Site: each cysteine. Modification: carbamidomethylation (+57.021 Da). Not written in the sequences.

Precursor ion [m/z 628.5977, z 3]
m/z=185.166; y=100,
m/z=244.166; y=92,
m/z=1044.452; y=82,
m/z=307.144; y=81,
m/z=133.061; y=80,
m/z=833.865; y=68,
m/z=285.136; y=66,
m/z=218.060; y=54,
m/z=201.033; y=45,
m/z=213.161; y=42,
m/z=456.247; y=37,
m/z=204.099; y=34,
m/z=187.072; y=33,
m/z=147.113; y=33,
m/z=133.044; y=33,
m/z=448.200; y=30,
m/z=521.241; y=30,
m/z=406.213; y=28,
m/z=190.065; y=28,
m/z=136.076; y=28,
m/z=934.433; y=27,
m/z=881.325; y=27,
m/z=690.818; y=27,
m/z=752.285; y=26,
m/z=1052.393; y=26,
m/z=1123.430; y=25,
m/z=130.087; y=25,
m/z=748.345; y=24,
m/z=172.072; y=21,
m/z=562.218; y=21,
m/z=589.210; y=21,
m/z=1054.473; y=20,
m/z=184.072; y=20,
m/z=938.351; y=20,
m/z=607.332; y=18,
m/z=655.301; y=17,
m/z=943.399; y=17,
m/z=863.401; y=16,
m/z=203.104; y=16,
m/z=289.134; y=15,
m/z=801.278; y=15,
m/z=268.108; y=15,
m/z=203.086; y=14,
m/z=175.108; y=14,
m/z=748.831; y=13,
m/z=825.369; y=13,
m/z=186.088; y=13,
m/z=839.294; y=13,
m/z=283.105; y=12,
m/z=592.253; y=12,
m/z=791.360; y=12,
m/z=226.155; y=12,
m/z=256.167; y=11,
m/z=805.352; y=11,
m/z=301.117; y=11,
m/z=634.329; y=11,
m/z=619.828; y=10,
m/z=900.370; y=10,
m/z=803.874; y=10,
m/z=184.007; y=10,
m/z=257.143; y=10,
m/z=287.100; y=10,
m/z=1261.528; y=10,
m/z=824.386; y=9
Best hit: GCGNDASCKADNIDVCK
Reliability: 99%
Other possibilities: -
PTMs: only the fixed ones
Chemical formula: C71H118N24O30S3
Calculated mass: 1882.7608 Da
Backbone bonds with an ion: 11 of 16
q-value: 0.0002
From protein: Uncharacterized protein (NEMVEDRAFT_v1g212210, A7SH51)
Location: 54-70
Identified fragments: 130.087 = y1-NH3, 133.044 = C(cam) immonium, 147.113 = y1, 190.065 = a2, 218.060 = b2, 287.100 = internal GND, 289.134 = y2-H2O, 301.117 = internal NDA, 307.144 = y2, 406.213 = y3, 521.241 = y4, 634.329 = y5, 655.301 = y11 2+, 690.818 = y12 2+, 805.352 = y14 2+, 833.865 = y15 2+, 863.401 = y7, 934.433 = y8

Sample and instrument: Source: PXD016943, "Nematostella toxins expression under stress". The origin of the sample is Nematostella vectensis. Conditions of this sample: material: whole polyps (3 females pooled); strain: North Carolina population; treatment: control (20 °C, normal conditions). Digestion of the proteins employed trypsin. Instrument = Q Exactive; fragmentation = HCD.